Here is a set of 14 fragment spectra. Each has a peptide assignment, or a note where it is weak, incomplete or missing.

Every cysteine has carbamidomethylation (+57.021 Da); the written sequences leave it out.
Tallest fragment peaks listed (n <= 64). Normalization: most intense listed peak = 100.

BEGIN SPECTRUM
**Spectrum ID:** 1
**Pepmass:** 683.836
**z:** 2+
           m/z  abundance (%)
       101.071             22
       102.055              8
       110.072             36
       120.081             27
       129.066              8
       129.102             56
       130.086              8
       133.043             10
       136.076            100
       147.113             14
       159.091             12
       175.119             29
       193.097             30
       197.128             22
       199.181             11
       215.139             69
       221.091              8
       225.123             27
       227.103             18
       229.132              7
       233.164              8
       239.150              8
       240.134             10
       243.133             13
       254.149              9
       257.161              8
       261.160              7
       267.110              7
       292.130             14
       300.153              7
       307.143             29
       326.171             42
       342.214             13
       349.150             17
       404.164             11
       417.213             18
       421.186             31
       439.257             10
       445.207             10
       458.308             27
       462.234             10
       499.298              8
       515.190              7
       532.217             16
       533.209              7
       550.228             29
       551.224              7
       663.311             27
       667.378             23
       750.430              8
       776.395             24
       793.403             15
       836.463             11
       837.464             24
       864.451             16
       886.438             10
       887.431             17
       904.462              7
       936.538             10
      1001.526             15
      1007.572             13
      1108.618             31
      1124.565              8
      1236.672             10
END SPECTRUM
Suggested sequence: ELGYQLIENCK (99%)
Mods: only the fixed ones; Matched intensity: 49%; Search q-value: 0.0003; Observed mass: 1365.657 Da; Order not fixed by the main ion series: E1-L2
Labelled peaks: 101.071 is imm(Q); 102.055 is a1; 129.102 is y1-H2O; 130.086 is y1-NH3; 133.043 is imm(C(cam)); 136.076 is imm(Y); 147.113 is y1; 215.139 is a2; 225.123 is b2-H2O; 243.133 is b2; 300.153 is b3; 307.143 is y2; 349.150 is int. GYQ; 404.164 is y3-NH3; 421.186 is y3; 445.207 is b4-H2O; 462.234 is int. LGYQ; 532.217 is y4-H2O; 550.228 is y4; 663.311 is y5; 776.395 is y6; 886.438 is y7-H2O; 887.431 is y7-NH3; 904.462 is y7

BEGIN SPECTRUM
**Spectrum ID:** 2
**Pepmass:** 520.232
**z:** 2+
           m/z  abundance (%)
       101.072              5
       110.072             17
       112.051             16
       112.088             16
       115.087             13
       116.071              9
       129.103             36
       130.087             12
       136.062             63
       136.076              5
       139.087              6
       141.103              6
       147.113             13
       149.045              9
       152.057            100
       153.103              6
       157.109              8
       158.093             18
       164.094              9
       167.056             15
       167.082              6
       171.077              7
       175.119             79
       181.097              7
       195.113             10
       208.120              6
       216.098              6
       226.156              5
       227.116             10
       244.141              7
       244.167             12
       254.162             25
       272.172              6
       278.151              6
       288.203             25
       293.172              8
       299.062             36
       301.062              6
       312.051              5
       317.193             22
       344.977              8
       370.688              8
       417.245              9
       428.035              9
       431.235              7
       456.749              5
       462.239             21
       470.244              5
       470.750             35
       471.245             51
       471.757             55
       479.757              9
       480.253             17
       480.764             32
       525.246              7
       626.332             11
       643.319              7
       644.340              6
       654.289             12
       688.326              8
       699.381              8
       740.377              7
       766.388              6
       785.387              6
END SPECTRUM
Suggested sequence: RPS[Phospho]SDEIR (50%); else RPSS[Phospho]DEIR (45%)
Too few site-determining ions to place the modification firmly.
Observed mass: 1038.449 Da
Labelled peaks, taking the likeliest candidate: 112.088 is imm(R-NH3); 157.109 is y1-H2O; 158.093 is y1-NH3; 175.119 is y1; 254.162 is b2; 288.203 is y2; 417.245 is y3; 471.245 is prec-H3PO4++; 525.246 is b5-H3PO4; 654.289 is b6-H3PO4; 688.326 is y6-H3PO4; 785.387 is y7-H3PO4

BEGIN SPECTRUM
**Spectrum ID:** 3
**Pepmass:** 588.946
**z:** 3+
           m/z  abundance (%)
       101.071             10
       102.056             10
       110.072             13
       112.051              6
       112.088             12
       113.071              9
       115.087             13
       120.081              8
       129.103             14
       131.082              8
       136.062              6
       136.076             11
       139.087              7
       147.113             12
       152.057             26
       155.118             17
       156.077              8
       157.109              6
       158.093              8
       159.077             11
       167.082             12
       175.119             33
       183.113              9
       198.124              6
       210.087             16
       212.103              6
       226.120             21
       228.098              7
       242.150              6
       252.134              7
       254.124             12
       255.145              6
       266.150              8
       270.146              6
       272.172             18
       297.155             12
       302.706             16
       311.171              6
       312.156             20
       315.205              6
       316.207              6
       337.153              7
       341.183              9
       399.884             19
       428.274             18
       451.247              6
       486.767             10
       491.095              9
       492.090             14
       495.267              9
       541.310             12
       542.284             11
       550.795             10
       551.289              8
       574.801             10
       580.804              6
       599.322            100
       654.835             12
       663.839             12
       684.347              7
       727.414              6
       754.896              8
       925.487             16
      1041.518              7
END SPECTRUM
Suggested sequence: ASS[Phospho]LEPQASLASDRPR (98%)
Mods: phosphorylation on S3; Matched intensity: 44%; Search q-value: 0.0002; Observed mass: 1763.816 Da; Order not fixed by the main ion series: A1-S2, S3-L4, S9-D13
Labelled peaks: 101.071 is imm(Q); 102.056 is imm(E); 112.088 is imm(R-NH3); 131.082 is a2; 157.109 is y1-H2O; 158.093 is y1-NH3; 159.077 is b2; 175.119 is y1; 228.098 is b3-H3PO4; 255.145 is y2-NH3; 272.172 is y2; 297.155 is int. PQA; 341.183 is b4-H3PO4; 428.274 is y3; 451.247 is y8++; 486.767 is y9++; 542.284 is y10-NH3++; 550.795 is y10++; 599.322 is y11++; 654.835 is y12-H2O++; 663.839 is y12++; 684.347 is y6-NH3; 754.896 is y14-H3PO4++

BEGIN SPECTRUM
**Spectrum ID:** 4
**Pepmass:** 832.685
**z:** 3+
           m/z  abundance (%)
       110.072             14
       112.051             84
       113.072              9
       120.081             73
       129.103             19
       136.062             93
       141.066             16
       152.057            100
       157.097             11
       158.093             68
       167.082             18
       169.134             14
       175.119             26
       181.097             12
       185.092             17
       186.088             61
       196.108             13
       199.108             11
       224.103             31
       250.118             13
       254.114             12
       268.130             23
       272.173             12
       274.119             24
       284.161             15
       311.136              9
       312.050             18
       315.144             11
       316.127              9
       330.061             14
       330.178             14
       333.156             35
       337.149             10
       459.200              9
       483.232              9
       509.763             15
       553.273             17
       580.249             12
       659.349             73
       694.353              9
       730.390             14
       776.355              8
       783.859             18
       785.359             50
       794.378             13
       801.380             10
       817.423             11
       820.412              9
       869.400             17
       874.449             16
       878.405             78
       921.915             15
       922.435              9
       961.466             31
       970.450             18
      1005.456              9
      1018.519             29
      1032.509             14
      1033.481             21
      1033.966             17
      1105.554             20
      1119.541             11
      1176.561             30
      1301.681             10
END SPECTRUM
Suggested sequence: NAFGS[Phospho]PSPGSGSGHGSASGSAPGSATAR (90%)
Mods: phosphorylation on S5; Matched intensity: 47%; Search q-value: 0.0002; Observed mass: 2495.033 Da; Order not fixed by the main ion series: N1-A2, G4-S5, P8-H14, P22-A27
Labelled peaks: 110.072 is imm(H); 120.081 is imm(F); 157.097 is int. PS-CO; 158.093 is a2; 167.082 is int. PS-H2O; 175.119 is y1; 185.092 is int. PS; 186.088 is b2; 315.144 is b3-H2O; 316.127 is b3-NH3; 330.178 is y7++; 333.156 is b3; 459.200 is b5-H3PO4; 659.349 is y7; 730.390 is y8; 817.423 is y9; 869.400 is y21-H2O++; 874.449 is y10; 878.405 is y21++; 921.915 is y22++; 961.466 is y11; 970.450 is y23++; 1032.509 is y12; 1033.481 is y25-H3PO4++; 1119.541 is y13; 1176.561 is y14

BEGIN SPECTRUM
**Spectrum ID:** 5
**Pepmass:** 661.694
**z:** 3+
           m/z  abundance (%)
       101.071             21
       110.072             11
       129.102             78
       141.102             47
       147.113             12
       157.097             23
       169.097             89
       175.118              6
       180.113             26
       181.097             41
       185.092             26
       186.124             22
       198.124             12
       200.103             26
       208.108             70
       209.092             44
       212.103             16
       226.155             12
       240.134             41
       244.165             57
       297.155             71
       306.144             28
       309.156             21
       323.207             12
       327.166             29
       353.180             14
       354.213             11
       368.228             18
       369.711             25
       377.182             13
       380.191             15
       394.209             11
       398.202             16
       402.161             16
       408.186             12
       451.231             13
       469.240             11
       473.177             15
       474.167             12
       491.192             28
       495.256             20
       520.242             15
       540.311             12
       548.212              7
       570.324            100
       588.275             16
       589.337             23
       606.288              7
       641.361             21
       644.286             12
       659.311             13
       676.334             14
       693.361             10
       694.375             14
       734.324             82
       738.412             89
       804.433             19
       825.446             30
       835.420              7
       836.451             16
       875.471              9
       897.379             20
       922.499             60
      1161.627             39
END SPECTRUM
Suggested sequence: QPPAQTAKPAAPSPAPTQPK (90%)
Mods: none; Matched intensity: 58%; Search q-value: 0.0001; Observed mass: 1982.060 Da; Order not fixed by the main ion series: Q1-A4, Q5-K8, P9-A11, P16-Q18
Labelled peaks: 101.071 is a1; 129.102 is y1-H2O; 147.113 is y1; 198.124 is a2; 208.108 is b2-H2O; 209.092 is b2-NH3; 226.155 is y2-H2O; 240.134 is int. PAA; 244.165 is y2; 297.155 is int. PAQ; 306.144 is b3-NH3; 309.156 is int. PTQ-H2O; 327.166 is int. PTQ; 353.180 is int. APSP; 354.213 is y3-H2O; 368.228 is int. AKPA; 369.711 is y7++; 377.182 is b4-NH3; 394.209 is b4; 398.202 is int. PAQT; 469.240 is int. PAQTA; 495.256 is int. PPAQT; 570.324 is y5; 606.288 is b6-NH3; 641.361 is y6; 738.412 is y7; 804.433 is b8-H2O; 825.446 is y8; 922.499 is y9; 1161.627 is y12

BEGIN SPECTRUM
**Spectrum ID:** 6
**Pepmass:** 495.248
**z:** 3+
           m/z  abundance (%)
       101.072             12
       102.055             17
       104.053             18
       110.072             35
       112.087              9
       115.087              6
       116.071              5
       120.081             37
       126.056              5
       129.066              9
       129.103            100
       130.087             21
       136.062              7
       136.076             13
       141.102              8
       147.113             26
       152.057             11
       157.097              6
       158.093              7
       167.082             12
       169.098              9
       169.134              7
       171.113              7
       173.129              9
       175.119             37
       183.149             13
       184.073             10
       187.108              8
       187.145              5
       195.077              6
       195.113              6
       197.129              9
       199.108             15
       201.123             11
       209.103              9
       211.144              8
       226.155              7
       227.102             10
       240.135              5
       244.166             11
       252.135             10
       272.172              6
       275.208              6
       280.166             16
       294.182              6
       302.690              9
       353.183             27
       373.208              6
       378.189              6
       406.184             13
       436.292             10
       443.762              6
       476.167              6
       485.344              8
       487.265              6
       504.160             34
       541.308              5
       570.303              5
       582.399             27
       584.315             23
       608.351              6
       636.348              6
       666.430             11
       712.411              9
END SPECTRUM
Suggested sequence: HAS[Phospho]GAPATEPPLKK (90%)
Mods: phosphorylation on S3; Matched intensity: 38%; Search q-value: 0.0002; Observed mass: 1482.722 Da; Order not fixed by the main ion series: H1-A2, S3-A5, P6-E9, P11-L12
Labelled peaks: 102.055 is imm(E); 110.072 is imm(H); 129.103 is y1-H2O; 130.087 is y1-NH3; 147.113 is y1; 209.103 is b2; 240.135 is int. APA; 275.208 is y2; 406.184 is b5-H3PO4; 436.292 is int. PPLK; 476.167 is a5; 485.344 is y4; 504.160 is b5; 582.399 is y5

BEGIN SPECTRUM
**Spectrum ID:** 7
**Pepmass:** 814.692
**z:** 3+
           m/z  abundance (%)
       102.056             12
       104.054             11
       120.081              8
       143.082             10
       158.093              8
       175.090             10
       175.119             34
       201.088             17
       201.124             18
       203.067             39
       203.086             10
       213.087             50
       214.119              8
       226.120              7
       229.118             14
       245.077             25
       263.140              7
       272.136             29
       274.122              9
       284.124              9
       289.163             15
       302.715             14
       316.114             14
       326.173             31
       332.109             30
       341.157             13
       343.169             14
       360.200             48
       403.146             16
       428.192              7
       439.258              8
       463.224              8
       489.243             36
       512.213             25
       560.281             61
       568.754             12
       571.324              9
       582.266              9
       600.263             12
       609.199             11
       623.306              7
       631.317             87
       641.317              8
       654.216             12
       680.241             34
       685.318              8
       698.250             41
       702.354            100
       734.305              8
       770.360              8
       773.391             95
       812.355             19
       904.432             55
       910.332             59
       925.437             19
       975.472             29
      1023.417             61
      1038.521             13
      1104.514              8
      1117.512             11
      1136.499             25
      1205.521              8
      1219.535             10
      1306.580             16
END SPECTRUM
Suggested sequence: RDS[Phospho]STAPDLISDEAMAAAAEANR (75%); else RDSS[Phospho]TAPDLISDEAMAAAAEANR (20%)
Too few site-determining ions to place the modification firmly.
Observed mass: 2441.054 Da
Labelled peaks, taking the likeliest candidate: 102.056 is imm(E); 104.054 is imm(M); 143.082 is int. AA; 158.093 is y1-NH3; 175.090 is int. AM-CO; 175.119 is y1; 201.088 is int. EA; 201.124 is int. IS; 203.067 is int. SD; 203.086 is int. AM; 213.087 is int. PD; 214.119 is int. AAA; 229.118 is int. DL; 245.077 is int. DE; 272.136 is b2; 274.122 is int. AMA; 284.124 is int. APD; 289.163 is y2; 316.114 is int. DEA; 326.173 is int. PDL; 332.109 is int. SDE; 341.157 is b3-H3PO4; 343.169 is y3-NH3; 360.200 is y3; 403.146 is int. SDEA; 428.192 is b4-H3PO4; 439.258 is int. PDLI; 463.224 is b9-H3PO4++; 489.243 is y4; 512.213 is b9++; 560.281 is y5; 568.754 is b10++; 609.199 is b5-H2O; 631.317 is y6; 641.317 is int. PDLISD; 680.241 is b6-H2O; 698.250 is b6; 702.354 is y7; 734.305 is b13++; 773.391 is y8; 812.355 is b8-H3PO4; 904.432 is y9; 910.332 is b8; 925.437 is b9-H3PO4; 975.472 is y10; 1023.417 is b9; 1038.521 is b10-H3PO4; 1104.514 is y11; 1136.499 is b10; 1205.521 is b11-H2O; 1219.535 is y12; 1306.580 is y13

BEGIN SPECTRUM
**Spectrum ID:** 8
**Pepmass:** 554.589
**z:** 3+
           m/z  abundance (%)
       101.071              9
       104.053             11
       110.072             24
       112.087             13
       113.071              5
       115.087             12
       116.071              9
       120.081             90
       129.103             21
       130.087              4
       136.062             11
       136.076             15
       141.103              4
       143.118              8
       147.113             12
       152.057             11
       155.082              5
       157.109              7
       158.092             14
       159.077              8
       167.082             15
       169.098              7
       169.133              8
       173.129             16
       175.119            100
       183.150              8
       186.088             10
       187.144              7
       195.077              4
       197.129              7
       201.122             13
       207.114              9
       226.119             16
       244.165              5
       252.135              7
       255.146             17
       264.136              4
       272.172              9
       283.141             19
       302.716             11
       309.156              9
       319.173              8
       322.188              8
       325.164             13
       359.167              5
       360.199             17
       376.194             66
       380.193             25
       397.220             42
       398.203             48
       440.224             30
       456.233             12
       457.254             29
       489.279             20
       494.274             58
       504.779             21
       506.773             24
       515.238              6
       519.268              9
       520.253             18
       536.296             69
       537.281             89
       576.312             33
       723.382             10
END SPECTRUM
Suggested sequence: VTT[Phospho]PQGSTSFSIGGSR (45%); else VTTPQGS[Phospho]TSFSIGGSR (25%); else VTTPQGST[Phospho]SFSIGGSR (10%); else VTTPQGSTS[Phospho]FSIGGSR (10%)
Too few site-determining ions to place the modification firmly.
Observed mass: 1660.745 Da
Labelled peaks, taking the likeliest candidate: 101.071 is imm(Q); 112.087 is imm(R-NH3); 120.081 is imm(F); 157.109 is y1-H2O; 158.092 is y1-NH3; 173.129 is a2; 175.119 is y1; 201.122 is b2; 283.141 is int. PQG; 319.173 is y3; 359.167 is y4-NH3; 376.194 is y4; 456.233 is y9++; 489.279 is y5; 576.312 is y6; 723.382 is y7

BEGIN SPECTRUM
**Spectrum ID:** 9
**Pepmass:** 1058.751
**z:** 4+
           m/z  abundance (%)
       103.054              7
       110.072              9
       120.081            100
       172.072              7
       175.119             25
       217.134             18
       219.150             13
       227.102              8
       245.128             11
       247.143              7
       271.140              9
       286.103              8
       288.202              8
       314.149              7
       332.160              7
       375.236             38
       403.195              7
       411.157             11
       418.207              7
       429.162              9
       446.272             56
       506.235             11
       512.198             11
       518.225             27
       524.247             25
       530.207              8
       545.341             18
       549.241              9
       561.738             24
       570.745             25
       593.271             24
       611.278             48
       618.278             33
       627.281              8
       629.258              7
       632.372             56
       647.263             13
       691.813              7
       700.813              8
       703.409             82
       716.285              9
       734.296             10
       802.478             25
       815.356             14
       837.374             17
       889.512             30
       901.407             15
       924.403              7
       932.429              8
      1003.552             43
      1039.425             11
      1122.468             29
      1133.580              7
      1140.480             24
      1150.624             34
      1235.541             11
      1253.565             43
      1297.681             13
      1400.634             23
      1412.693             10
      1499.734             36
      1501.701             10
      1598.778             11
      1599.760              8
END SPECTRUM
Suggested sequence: HGDTISPESDTLFVGNMPFSADESVVSDFFNSVASVASLR (99%)
Mods: none; Matched intensity: 90%; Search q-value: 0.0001; Observed mass: 4230.975 Da; Order not fixed by the main ion series: H1-T4, P7-E8, V14-M17, P18-V26, S27-D28
Labelled peaks: 110.072 is imm(H); 120.081 is imm(F); 172.072 is int. GN; 175.119 is y1; 217.134 is int. PF-CO; 219.150 is int. FV-CO; 227.102 is int. PE; 245.128 is int. PF; 247.143 is int. FV; 271.140 is int. VGN; 288.202 is y2; 314.149 is int. PFS-H2O; 332.160 is int. PFS; 375.236 is y3; 403.195 is int. PFSA; 411.157 is b4; 418.207 is int. FVGN; 429.162 is int. PESD; 446.272 is y4; 506.235 is b5-H2O; 518.225 is int. PFSAD; 524.247 is b5; 530.207 is int. PESDT; 545.341 is y5; 561.738 is b11-H2O++; 570.745 is b11++; 593.271 is b6-H2O; 611.278 is b6; 618.278 is b12-H2O++; 627.281 is b12++; 632.372 is y6; 647.263 is int. PFSADE; 691.813 is b13-H2O++; 700.813 is b13++; 703.409 is y7; 802.478 is y8; 837.374 is b8; 889.512 is y9; 901.407 is b17++; 924.403 is b9; 1003.552 is y10; 1039.425 is b10; 1122.468 is b11-H2O; 1140.480 is b11; 1150.624 is y11; 1235.541 is b12-H2O; 1253.565 is b12; 1297.681 is y12; 1400.634 is b13; 1499.734 is y14

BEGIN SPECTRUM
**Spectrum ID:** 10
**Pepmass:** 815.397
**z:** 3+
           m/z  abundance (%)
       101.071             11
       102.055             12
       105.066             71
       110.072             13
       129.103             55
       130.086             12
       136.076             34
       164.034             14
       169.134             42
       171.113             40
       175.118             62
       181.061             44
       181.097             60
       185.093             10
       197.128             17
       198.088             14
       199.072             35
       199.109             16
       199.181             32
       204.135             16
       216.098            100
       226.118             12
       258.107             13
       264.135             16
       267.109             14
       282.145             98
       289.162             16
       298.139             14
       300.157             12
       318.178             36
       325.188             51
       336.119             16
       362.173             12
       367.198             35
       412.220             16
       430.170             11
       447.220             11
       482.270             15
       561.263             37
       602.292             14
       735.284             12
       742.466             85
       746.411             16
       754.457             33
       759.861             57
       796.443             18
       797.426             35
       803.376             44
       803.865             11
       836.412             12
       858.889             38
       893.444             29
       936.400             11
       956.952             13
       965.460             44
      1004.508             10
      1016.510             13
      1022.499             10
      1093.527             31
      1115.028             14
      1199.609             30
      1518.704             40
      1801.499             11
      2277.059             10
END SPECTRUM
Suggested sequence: SQPTTPVQSPAEQAEGFKNEGNK (99%)
Mods: none; Matched intensity: 49%; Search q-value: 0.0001; Observed mass: 2443.169 Da; Order not fixed by the main ion series: S1-Q2, P3-T5, P6-Q8, P10-Q13, F17-K18, G21-K23
Labelled peaks: 101.071 is imm(Q); 102.055 is imm(E); 129.103 is y1-H2O; 130.086 is y1-NH3; 198.088 is b2-H2O; 199.072 is b2-NH3; 216.098 is b2; 258.107 is int. AEG; 282.145 is int. PTT-H2O; 298.139 is int. PAE; 300.157 is int. PTT; 318.178 is y3; 325.188 is int. PVQ; 412.220 is int. PVQS; 447.220 is y4; 561.263 is y5; 602.292 is y11-H2O++; 759.861 is y14++; 803.376 is y15++; 836.412 is y7; 858.889 is y16-NH3++; 893.444 is y8; 956.952 is y18-NH3++; 965.460 is y18++; 1022.499 is y9; 1093.527 is y10; 1115.028 is y21++; 1518.704 is y14

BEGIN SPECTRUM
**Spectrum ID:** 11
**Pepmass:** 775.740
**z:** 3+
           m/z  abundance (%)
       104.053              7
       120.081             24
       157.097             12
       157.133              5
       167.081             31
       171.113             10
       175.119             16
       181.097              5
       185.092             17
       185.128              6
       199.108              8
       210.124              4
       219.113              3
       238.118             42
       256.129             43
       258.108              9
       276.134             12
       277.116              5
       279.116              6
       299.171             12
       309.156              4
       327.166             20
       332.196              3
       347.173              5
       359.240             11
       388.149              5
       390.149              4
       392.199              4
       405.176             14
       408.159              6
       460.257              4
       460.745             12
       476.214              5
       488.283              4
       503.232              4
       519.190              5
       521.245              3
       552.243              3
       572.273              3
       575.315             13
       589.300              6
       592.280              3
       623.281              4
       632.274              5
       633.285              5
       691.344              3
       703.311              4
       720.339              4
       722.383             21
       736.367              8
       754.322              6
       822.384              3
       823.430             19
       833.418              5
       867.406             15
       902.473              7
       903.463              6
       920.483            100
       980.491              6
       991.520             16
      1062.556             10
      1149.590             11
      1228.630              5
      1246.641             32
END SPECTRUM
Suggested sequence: LAFQEFMIVPSAAPTFSEALR (99%)
Mods: none; Matched intensity: 90%; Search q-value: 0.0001; Observed mass: 2324.198 Da; Order not fixed by the main ion series: L1-A2, A19-L20
Labelled peaks: 104.053 is imm(M); 120.081 is imm(F); 157.097 is int. PS-CO; 157.133 is a2; 167.081 is int. PS-H2O; 171.113 is int. PT-CO; 175.119 is y1; 181.097 is int. PT-H2O; 185.092 is int. PS; 185.128 is b2; 199.108 is int. PT; 219.113 is int. AF; 238.118 is int. PSA-H2O; 256.129 is int. PSA; 258.108 is int. QE; 276.134 is int. FQ; 277.116 is int. EF; 279.116 is int. FM; 327.166 is int. PSAA; 332.196 is b3; 347.173 is int. AFQ; 359.240 is y3; 390.149 is int. EFM-H2O; 392.199 is int. FMI; 405.176 is int. FQE; 408.159 is int. EFM; 460.257 is b4; 460.745 is y8++; 476.214 is int. AFQE; 488.283 is y4; 521.245 is int. EFMI; 552.243 is int. FQEF; 572.273 is b5-NH3; 575.315 is y5; 589.300 is b5; 633.285 is int. PTFSEA; 722.383 is y6; 736.367 is b6; 823.430 is y7; 867.406 is b7; 902.473 is y8-H2O; 903.463 is y8-NH3; 920.483 is y8; 980.491 is b8; 991.520 is y9; 1062.556 is y10; 1149.590 is y11; 1228.630 is y12-H2O; 1246.641 is y12

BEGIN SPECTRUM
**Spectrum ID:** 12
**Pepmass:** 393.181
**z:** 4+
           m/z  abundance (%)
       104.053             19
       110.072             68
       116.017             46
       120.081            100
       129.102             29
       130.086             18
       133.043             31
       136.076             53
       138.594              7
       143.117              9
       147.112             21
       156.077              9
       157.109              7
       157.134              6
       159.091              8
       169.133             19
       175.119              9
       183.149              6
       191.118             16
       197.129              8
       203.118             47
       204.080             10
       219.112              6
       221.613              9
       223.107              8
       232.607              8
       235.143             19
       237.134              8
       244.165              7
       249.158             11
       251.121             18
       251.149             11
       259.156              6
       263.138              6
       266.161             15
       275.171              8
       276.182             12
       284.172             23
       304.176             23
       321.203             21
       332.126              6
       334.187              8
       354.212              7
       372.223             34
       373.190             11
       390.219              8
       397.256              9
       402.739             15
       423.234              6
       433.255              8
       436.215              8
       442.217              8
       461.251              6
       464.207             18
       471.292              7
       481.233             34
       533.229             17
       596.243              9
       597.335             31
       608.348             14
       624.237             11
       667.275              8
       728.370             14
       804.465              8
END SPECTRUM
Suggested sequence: RFCCAFMAELHK (99%)
Mods: only the fixed ones; Matched intensity: 44%; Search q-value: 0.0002; Observed mass: 1568.695 Da; Order not fixed by the main ion series: R1-F2, A5-F6, A8-E9
Labelled peaks: 104.053 is imm(M); 110.072 is imm(H); 120.081 is imm(F); 129.102 is y1-H2O; 130.086 is y1-NH3; 133.043 is imm(C(cam)); 147.112 is y1; 232.607 is b3++; 266.161 is y2-H2O; 276.182 is a2; 284.172 is y2; 304.176 is b2; 332.126 is int. MAE; 397.256 is y3; 436.215 is a3; 464.207 is b3; 596.243 is a4; 597.335 is y5; 624.237 is b4; 728.370 is y6

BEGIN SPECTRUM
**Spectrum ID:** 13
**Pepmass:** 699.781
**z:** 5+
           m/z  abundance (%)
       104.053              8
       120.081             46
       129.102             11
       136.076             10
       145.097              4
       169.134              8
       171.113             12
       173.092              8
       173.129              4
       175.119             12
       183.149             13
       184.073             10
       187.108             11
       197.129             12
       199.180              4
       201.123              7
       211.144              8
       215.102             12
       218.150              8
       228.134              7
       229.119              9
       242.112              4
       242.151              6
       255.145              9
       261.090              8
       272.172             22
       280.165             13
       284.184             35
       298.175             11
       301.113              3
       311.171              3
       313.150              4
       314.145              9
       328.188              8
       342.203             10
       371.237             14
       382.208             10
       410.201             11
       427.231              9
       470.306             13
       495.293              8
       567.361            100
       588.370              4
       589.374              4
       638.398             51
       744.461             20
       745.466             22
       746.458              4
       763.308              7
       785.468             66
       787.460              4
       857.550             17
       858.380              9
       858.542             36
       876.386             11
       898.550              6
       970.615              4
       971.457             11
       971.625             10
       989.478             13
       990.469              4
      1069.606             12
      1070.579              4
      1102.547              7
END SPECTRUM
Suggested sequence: ATSAETSDLLLLDVVPLSLGVAMEGNIFAPVVPR (90%)
Mods: none; Matched intensity: 73%; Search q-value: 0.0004; Observed mass: 3493.869 Da; Order not fixed by the main ion series: A1-T2, S3-D8, L12-E24, G25-N26
Labelled peaks: 104.053 is imm(M); 120.081 is imm(F); 145.097 is a2; 169.134 is int. VP-CO; 171.113 is int. LG; 173.092 is b2; 173.129 is int. LS-CO; 175.119 is y1; 183.149 is int. PL-CO; 187.108 is int. DV-CO; 197.129 is int. VP; 201.123 is int. LS; 211.144 is int. PL; 215.102 is int. DV; 228.134 is int. NI; 229.119 is int. DL; 242.112 is b3-H2O; 255.145 is y2-NH3; 261.090 is int. ME; 272.172 is y2; 280.165 is int. PLS-H2O; 284.184 is y5++; 298.175 is int. PLS; 301.113 is int. EGN; 313.150 is b4-H2O; 328.188 is int. LDV; 342.203 is int. DLL; 371.237 is y3; 470.306 is y4; 567.361 is y5; 638.398 is y6; 763.308 is b8; 785.468 is y7; 858.380 is b9-H2O; 876.386 is b9; 898.550 is y8; 971.457 is b10-H2O; 989.478 is b10; 1069.606 is y10; 1102.547 is b11

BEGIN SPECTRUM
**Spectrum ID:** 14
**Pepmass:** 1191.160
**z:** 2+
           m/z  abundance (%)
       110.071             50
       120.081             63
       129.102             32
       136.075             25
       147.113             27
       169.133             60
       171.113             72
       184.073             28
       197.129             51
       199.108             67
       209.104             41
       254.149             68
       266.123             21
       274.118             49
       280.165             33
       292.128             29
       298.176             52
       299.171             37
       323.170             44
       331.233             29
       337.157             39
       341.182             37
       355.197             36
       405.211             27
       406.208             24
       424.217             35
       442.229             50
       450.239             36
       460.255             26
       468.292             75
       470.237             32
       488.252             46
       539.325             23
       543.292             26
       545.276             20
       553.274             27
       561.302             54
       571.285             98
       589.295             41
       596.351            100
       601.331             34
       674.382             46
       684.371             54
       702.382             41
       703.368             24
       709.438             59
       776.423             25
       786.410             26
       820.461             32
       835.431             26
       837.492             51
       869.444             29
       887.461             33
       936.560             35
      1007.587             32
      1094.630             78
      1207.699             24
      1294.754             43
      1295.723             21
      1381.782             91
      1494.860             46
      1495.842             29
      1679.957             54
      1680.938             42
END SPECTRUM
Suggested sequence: TPVGSFLGQLSSLSAVQLGAHAIK (99%)
Mods: none; Matched intensity: 79%; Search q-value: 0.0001; Observed mass: 2380.305 Da; Order not fixed by the main ion series: T1-P2, G8-Q9, S12-L13, S14-A15, A22-I23
Labelled peaks: 110.071 is imm(H); 120.081 is imm(F); 129.102 is y1-H2O; 147.113 is y1; 169.133 is int. PV-CO; 171.113 is a2; 197.129 is int. PV; 199.108 is b2; 209.104 is int. AH; 254.149 is int. PVG; 266.123 is int. GAH; 274.118 is int. GSF-H2O; 280.165 is b3-H2O; 292.128 is int. GSF; 298.176 is b3; 299.171 is int. LGQ; 331.233 is y3; 341.182 is int. PVGS; 355.197 is b4; 405.211 is int. GSFL; 424.217 is b5-H2O; 442.229 is b5; 468.292 is y4; 488.252 is int. PVGSF; 539.325 is y5; 561.302 is a6; 571.285 is b6-H2O; 589.295 is b6; 596.351 is y6; 601.331 is int. PVGSFL; 674.382 is a7; 684.371 is b7-H2O; 702.382 is b7; 709.438 is y7; 820.461 is y8-NH3; 837.492 is y8; 869.444 is b9-H2O; 887.461 is b9; 936.560 is y9; 1094.630 is y11; 1294.754 is y13; 1381.782 is y14; 1494.860 is y15; 1679.957 is y17

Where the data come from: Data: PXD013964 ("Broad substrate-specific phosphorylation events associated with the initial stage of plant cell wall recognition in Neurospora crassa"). Taxonomy: Neurospora crassa. Digestion: trypsin. Acquisition instrument: Q Exactive.